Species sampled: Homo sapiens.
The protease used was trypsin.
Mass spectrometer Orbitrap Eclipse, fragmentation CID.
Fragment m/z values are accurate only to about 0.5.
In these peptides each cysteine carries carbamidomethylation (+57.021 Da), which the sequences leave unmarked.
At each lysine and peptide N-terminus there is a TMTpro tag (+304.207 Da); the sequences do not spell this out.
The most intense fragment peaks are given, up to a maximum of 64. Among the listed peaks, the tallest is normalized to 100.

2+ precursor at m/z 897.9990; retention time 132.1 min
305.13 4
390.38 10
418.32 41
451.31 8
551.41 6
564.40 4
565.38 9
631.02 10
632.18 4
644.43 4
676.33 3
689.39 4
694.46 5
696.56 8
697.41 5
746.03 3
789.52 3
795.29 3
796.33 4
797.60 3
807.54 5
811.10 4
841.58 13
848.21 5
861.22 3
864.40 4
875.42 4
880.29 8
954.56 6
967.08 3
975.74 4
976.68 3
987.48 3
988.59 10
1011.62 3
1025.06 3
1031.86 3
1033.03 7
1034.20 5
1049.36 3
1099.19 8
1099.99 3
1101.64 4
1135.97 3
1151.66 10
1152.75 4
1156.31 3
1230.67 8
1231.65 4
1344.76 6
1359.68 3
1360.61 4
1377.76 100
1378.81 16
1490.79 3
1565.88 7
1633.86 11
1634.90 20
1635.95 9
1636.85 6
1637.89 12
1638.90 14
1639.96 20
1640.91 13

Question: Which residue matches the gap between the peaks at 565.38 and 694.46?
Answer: The observed gap, 129.08, agrees with the residue mass of glutamate (E), 129.04.

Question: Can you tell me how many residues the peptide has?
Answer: A total of 9 residues.

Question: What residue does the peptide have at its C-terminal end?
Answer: Lysine, written K.

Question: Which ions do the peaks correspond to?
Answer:
390.38  a_1
418.32  b_1
451.31  y_1
565.38  y_2
644.43  b_3
689.39  y_8^2
694.46  y_3
789.52  b_4-18
807.54  b_4
841.58  y_4
954.56  b_5
988.59  y_5
1101.64  b_6
1151.66  y_6
1152.75  y_6 iso1
1230.67  b_7
1231.65  b_7 iso1
1344.76  b_8
1359.68  y_8-18
1377.76  y_8
1378.81  y_8 iso1

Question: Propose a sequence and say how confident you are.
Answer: {"LPEYFFENK": 0.99}

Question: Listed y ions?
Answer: y1, y2, y3, y4, y5, y6 and y8.